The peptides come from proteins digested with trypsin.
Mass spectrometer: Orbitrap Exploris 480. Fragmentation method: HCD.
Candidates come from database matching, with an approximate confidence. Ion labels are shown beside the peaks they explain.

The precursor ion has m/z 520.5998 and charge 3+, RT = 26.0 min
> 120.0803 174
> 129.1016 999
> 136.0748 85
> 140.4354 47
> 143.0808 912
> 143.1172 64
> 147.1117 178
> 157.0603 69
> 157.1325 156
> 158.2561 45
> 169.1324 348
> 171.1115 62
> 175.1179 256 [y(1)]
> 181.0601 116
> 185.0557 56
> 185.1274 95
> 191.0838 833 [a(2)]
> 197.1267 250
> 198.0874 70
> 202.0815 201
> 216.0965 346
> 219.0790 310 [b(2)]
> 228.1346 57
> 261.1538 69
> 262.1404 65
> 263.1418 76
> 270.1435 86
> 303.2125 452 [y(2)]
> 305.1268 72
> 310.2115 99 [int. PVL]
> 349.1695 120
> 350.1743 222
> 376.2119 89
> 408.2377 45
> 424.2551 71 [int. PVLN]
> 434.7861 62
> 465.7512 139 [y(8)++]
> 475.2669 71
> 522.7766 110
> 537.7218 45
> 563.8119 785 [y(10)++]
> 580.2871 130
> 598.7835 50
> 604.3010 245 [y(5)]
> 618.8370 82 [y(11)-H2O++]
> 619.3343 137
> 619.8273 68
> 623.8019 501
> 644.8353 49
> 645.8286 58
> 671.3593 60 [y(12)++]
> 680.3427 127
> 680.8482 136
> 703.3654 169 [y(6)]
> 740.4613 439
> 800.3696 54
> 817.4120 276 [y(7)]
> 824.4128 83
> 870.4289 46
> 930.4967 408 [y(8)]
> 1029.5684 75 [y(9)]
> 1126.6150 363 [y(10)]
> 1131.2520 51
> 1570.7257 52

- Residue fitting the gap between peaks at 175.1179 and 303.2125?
  Here the gap is 128.0946, a match for lysine (K) with its residue mass of 128.0950.

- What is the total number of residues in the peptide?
  Residue count: 14.

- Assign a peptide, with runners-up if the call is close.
  #1 SMSQPVLNVEGDKR (almost certain, 99%)

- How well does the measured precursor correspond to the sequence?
  m/z calculated: 520.5997. Resulting error: +0.1 ppm.

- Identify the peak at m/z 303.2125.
  m/z 303.2125: y(2), the last 2 residues (KR), charge 1+.